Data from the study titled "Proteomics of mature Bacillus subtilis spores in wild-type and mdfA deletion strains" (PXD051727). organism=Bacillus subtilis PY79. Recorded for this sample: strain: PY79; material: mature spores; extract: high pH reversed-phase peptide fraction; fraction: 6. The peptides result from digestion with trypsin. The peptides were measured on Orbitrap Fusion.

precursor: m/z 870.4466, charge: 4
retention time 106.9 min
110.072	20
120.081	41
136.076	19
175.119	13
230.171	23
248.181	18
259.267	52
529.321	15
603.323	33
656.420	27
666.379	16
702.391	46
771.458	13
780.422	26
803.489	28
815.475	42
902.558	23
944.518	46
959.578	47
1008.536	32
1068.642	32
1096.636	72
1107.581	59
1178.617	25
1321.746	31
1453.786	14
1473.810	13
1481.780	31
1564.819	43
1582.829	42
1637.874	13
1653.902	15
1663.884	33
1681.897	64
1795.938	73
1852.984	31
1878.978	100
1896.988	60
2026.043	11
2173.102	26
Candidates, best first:
1. [TMT6plex]-IALEFVGHPQC[Carbamidomethyl]TVNTFEQAYEIVNTVNR, 99%
Mods: a TMT 6/10/11-plex tag on the N-terminus and carbamidomethylation on C11; Elemental formula: C152[13C]4H241N40[15N]O47S; Calculated monoisotopic mass: 3477.7554 Da; Error: +0.5 ppm; Explained intensity: 83%; Bond coverage: 19 of 27; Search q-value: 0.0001; Measured neutral mass: 3477.757 Da; Stretches of unproven order: I1-E4, P9-Q10, F16-E17, N24-N27
Peaks accounted for: y1 175.12; y5 603.32; y6 702.39; y7 815.48; y8 944.52; y9 1107.58; y10 1178.62; b4 656.42; b5 803.49; b6 902.56; b7 959.58; b8 1096.64; b10 1321.75; b11 1481.78; b12 1582.83; b13 1681.90; b14 1795.94; b15 1896.99; b17 2173.10; b12-18 1564.82; b13-18 1663.88; b15-18 1878.98; b16-18 2026.04; a8 1068.64; a11 1453.79; a13 1653.90; immonium H 110.07; immonium F 120.08; immonium Y 136.08; tag ion 230.17